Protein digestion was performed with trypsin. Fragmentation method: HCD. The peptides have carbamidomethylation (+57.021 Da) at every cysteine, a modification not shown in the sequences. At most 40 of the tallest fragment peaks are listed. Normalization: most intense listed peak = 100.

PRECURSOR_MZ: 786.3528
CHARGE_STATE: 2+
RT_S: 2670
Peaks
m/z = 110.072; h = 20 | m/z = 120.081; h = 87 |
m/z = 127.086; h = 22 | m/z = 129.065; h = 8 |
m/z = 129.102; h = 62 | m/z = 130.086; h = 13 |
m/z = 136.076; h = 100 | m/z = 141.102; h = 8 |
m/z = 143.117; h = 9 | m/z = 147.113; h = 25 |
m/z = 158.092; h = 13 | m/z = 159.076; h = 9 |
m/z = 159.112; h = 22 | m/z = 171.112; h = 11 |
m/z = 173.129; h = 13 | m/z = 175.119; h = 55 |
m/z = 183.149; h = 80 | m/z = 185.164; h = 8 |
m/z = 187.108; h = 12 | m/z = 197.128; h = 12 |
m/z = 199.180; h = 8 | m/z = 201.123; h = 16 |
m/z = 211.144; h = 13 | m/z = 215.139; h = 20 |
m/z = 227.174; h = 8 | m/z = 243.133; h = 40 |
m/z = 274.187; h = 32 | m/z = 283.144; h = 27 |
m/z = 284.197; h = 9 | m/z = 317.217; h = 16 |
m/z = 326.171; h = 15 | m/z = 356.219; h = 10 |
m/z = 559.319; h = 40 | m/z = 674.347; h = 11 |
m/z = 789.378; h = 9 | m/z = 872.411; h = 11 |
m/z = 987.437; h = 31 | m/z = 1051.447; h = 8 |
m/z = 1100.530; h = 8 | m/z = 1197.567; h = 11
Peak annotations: 175.119 [y1 +R], 274.187 [y2 +V], 559.319 [y5 +GVE], 674.347 [y6 +D], 789.378 [y7 +D], 158.092 [y1-NH3], 872.411 [y8-CH4SO], 987.437 [y9-CH4SO], 1197.567 [y11-CH4SO], 283.144 [a2], 183.149 [PI-CO internal], 211.144 [PI internal], 326.171 [PID internal], 120.081 [imm. F], 136.076 [imm. Y]
Proposed sequence: FYPIDM[Oxidation]DDGVEVR (0.99)
Molecular formula: C69H102N16O24S; Monoisotopic mass: 1570.6974 Da; Error: -4.0 ppm; Matched intensity: 57%; Bonds covered: 5 of 12; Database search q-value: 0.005; Neutral mass: 1570.691 Da; Stretches of unproven order: F1-M6, G9-E11